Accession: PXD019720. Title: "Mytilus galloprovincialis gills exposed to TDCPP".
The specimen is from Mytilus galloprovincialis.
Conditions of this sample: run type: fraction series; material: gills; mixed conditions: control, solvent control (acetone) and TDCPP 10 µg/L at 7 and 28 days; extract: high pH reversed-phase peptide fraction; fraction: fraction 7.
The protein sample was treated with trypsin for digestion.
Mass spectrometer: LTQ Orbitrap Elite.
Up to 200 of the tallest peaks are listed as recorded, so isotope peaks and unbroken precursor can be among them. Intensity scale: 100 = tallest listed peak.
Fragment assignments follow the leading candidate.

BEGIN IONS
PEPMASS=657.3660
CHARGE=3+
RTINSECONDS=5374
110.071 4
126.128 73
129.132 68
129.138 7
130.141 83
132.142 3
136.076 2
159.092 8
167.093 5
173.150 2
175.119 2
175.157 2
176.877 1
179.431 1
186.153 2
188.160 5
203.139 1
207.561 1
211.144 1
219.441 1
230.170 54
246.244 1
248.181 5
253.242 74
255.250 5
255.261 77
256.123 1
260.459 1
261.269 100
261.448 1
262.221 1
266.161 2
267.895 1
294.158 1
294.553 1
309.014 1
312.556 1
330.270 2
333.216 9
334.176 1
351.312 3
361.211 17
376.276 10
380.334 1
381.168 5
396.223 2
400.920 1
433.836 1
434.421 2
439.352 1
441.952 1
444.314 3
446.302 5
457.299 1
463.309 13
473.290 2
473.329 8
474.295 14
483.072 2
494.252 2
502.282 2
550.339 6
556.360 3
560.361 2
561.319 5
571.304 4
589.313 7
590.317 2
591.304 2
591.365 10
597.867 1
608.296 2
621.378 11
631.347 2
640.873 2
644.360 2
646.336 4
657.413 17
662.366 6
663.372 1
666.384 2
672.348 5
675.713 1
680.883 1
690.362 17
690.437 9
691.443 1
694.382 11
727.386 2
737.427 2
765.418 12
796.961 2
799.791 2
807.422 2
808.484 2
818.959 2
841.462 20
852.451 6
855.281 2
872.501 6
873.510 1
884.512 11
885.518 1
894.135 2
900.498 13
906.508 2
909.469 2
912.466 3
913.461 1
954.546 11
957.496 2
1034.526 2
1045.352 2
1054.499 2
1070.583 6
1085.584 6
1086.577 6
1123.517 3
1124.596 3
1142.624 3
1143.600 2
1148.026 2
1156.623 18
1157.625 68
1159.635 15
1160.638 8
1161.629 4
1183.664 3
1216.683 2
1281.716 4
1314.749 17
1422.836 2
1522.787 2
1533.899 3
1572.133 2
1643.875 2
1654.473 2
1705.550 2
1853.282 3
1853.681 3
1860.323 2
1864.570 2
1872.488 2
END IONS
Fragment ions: 376.28 = y1 +K[TMT6plex], 463.31 = y2 +S, 591.37 = y3 +Q, 690.44 = y4 +V, 884.51 = y5 +H[Carbamidomethyl], 640.87 = y8 2+ +PLW, 502.28 = b4, 589.31 = b5 +S, 690.36 = b6 +T, 900.50 = b8 +PL, 1086.58 = b9 +W, 571.30 = b5-H2O, 672.35 = b6-H2O, 561.32 = a5, 662.37 = a6, 872.50 = a8, 110.07 = Imm-H, 159.09 = Imm-W, 230.17 = intact tag, 126.13 = tag reporter, 129.13 = tag reporter, 129.14 = tag reporter, 130.14 = tag reporter, 590.32 = b5 isotope, 663.37 = a6 isotope, 691.44 = y4 isotope, 873.51 = a8 isotope, 885.52 = y5 isotope
Candidate peptides: {"[TMT6plex]-GTGGSTPLWH[Carbamidomethyl]VQSK[TMT6plex]": "90%"}
Modifications: a TMT 6/10/11-plex tag on the N-terminus, carbamidomethylation on H10 and a TMT 6/10/11-plex tag on K14
Formula: C82[13C]8H142N22[15N]2O25
Precursor mass error: -1.3 ppm
Matched intensity: 37%
Cleavages seen: 9 of 13
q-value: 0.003
Protein: SCO-spondin (MGAL_10B040589, A0A8B6DPQ0)
Residues the ladder does not order: G1-G4, P7-L8